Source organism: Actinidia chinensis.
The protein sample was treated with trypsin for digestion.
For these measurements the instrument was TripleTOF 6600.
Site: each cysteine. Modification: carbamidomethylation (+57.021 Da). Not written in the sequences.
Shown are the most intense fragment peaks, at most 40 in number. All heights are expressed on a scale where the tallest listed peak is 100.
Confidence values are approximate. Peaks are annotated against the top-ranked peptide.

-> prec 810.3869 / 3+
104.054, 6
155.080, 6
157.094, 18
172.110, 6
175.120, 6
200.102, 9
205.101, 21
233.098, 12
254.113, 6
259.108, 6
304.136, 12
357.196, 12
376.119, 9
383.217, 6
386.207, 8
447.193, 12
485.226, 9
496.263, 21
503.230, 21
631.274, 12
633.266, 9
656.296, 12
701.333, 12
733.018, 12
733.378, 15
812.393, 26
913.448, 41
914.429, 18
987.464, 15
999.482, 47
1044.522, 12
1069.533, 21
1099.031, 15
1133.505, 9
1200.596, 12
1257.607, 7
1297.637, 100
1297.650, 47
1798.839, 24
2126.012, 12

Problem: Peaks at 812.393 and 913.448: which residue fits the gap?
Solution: Subtraction gives 101.055, which matches the residue mass of threonine (T) (101.048).

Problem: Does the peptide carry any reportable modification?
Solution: No, none.

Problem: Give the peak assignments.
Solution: y1 +R 175.120 | y3 +AH 383.217 | y7 812.393 | y8 +T 913.448 | y10 +GV 1069.533 | y11 +M 1200.596 | y12 +P 1297.637 | y16 1798.839 | y18²⁺ +AQ 999.482 | y19 +Q 2126.012 | y20²⁺ +A 1099.031 | b2 +TM 233.098 | b3 +A 304.136 | b5 +QA 503.230 | b6 +Q 631.274 | b5-H2O 485.226 | a2 205.101 | int(AQ-CO) 172.110 | int(AQ) 200.102 | imm(M) 104.054

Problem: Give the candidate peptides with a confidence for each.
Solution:
1. TMAQAQDCLLPMGVTSENVAHR	near certain